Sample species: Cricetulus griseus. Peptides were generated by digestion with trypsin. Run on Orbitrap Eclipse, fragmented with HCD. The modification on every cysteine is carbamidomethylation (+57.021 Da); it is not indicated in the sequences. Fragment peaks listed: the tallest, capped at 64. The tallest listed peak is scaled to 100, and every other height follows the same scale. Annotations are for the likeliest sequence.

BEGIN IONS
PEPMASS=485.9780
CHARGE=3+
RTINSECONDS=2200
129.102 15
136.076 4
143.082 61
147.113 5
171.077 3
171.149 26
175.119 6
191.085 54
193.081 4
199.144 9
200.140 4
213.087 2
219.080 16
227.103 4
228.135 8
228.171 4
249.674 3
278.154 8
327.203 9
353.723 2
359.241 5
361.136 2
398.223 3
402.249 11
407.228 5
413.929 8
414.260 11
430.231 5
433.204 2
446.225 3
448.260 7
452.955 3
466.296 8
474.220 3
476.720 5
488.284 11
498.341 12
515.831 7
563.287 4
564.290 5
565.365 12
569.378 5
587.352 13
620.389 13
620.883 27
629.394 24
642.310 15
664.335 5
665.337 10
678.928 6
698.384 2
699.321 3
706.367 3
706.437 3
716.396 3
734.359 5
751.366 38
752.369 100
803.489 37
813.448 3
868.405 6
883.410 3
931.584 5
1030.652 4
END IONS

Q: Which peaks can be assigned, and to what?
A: 175.119: y1+; 498.341: y4+; 249.674: y4++; 569.378: y5+; 706.437: y6+; 353.723: y6++; 803.489: y7+; 402.249: y7++; 931.584: y8+; 466.296: y8++; 1030.652: y9+; 515.831: y9++; 565.365: y10++; 629.394: y11++; 678.928: y12++; 452.955: y12+++; 199.144: b2+; 327.203: b3+; 620.883: y11-NH3++; 171.149: a2+

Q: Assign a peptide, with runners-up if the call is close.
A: VVQVVKPHAPLIR
How sure: 99%
Likely co-fragmented peptide: KTEAPDPEVEALR, charge 3, m/z 485.59; its peaks: 359.241: y3+; 430.231: b4+; 488.284: y4+; 587.352: y5+; 642.310: b6+; 716.396: y6+; 813.448: y7+; 868.405: b8+